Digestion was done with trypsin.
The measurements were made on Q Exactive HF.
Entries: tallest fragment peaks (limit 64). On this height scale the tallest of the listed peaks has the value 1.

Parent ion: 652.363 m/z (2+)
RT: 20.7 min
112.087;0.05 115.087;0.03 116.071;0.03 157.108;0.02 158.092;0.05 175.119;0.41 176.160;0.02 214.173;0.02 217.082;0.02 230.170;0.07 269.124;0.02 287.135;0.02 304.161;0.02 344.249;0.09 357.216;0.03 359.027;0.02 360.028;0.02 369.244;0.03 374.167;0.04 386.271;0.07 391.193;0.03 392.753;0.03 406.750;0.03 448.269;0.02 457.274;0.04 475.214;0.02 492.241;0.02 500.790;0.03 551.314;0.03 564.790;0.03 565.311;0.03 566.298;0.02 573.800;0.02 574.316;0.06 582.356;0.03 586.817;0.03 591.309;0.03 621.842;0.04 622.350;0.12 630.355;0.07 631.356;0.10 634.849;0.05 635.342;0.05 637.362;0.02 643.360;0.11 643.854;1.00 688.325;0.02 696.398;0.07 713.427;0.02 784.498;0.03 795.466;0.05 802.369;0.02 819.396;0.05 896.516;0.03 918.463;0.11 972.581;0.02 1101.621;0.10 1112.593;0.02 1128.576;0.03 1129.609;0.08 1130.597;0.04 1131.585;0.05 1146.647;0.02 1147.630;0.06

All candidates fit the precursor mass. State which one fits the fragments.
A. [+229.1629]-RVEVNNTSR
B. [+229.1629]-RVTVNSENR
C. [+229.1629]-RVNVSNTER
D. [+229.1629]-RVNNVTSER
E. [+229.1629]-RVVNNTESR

Final answer: D, [+229.1629]-RVNNVTSER. A count of matched b and y ions gives 6 for A, 6 for B, 8 for C, 15 for D and 10 for E.

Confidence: 99%
Fragment annotation:
prec-NH3^2+	643.85
y1	175.12
prec-H2O^2+	643.36
y8	918.46
a8	1101.62
b8	1129.61
whole tag	230.17
b1	386.27
b4-NH3	696.40
b5-NH3	795.47
Imm-R-NH3	112.09
y1-NH3	158.09
y7	819.40
b6^2+	457.27
y3-NH3	374.17
b5^2+	406.75
b4^2+	357.22
y5	591.31
b6-NH3	896.52
b8^2+	565.31
b3-NH3	582.36
b7^2+	500.79
y3	391.19
y7-NH3	802.37
y4	492.24
b8-NH3	1112.59
int(SE)	217.08
b4	713.43
y2	304.16
y6-NH3	688.33
y2-NH3	287.14
b6-H2O^2+	448.27
y4-NH3	475.21
y1-H2O	157.11